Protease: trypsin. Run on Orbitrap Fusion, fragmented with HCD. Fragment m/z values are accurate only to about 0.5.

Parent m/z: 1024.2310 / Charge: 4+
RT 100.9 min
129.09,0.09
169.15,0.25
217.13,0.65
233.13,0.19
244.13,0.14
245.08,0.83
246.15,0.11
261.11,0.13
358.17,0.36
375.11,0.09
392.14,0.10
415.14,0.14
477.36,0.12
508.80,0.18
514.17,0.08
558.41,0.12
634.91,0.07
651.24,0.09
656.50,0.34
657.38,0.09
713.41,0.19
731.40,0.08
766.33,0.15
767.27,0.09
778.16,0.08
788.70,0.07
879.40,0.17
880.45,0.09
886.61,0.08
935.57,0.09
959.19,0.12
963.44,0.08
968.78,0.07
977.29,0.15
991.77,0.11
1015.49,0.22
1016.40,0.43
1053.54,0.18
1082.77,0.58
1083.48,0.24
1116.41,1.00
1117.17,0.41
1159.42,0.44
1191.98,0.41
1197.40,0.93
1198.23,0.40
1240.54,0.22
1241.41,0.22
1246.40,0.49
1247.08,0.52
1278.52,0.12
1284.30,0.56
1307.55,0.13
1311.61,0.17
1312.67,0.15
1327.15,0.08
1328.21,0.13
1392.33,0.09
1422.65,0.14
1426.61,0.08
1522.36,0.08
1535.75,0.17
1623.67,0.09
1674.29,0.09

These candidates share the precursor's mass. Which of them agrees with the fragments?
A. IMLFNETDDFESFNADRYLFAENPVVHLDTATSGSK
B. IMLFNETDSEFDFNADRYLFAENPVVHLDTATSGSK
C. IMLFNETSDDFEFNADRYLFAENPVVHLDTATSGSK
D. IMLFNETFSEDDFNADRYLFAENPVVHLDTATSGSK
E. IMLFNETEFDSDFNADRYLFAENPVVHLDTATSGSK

Choice C (IMLFNETSDDFEFNADRYLFAENPVVHLDTATSGSK). b and y ion matches: 22 for A, 24 for B, 26 for C, 23 for D and 23 for E.

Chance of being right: 99%
Matched peaks:
- 651.24: y7
- 766.33: y8
- 879.40: y9
- 1016.40: y10
- 508.80: y10(2+)
- 558.41: y11(2+)
- 1311.61: y13
- 656.50: y13(2+)
- 713.41: y14(2+)
- 778.16: y15(2+)
- 1327.15: y24(2+)
- 1522.36: y27(2+)
- 1015.49: y27(3+)
- 1053.54: y28(3+)
- 1623.67: y29(2+)
- 1082.77: y29(3+)
- 1116.41: y30(3+)
- 1159.42: y31(3+)
- 1197.40: y32(3+)
- 1246.40: y33(3+)
- 1284.30: y34(3+)
- 245.08: b2
- 358.17: b3
- 1392.33: b23(2+)
- 129.09: y1-H2O
- 731.40: b6-NH3
- 217.13: a2
- 767.27: y8+i
- 880.45: y9+i
- 1312.67: y13+i